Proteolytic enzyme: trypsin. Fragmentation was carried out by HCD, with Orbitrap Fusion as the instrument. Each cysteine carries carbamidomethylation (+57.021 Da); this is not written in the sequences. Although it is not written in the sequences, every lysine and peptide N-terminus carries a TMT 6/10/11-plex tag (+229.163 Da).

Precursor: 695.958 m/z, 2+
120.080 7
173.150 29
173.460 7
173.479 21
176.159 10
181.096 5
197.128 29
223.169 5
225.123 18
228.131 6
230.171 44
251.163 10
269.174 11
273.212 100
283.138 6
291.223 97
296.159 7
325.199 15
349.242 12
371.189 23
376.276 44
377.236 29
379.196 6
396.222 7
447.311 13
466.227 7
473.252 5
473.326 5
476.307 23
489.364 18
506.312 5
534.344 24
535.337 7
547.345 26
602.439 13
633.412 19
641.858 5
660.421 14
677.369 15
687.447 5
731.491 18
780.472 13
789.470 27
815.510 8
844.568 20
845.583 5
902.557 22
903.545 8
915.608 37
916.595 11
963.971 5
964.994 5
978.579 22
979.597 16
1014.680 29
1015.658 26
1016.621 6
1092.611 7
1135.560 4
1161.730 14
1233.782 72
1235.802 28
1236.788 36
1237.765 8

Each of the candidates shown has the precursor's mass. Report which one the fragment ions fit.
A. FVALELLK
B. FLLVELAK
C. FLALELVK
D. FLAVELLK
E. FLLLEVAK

Option A, FVALELLK. The b and y ion matches total 14 for A, 5 for B, 4 for C, 10 for D and 5 for E.

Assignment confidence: 0.99
Interpreted peaks:
m/z 376.276: y1+
m/z 230.171: intact tag
m/z 915.608: y6+
m/z 1014.680: y7+
m/z 377.236: b1+
m/z 789.470: b5+
m/z 1015.658: b7+
m/z 547.345: b3+
m/z 476.307: b2+
m/z 902.557: b6+
m/z 844.568: y5+
m/z 489.364: y2+
m/z 731.491: y4+
m/z 660.421: b4+
m/z 602.439: y3+
m/z 349.242: a1+
m/z 120.080: immonium F
m/z 687.447: p-NH3++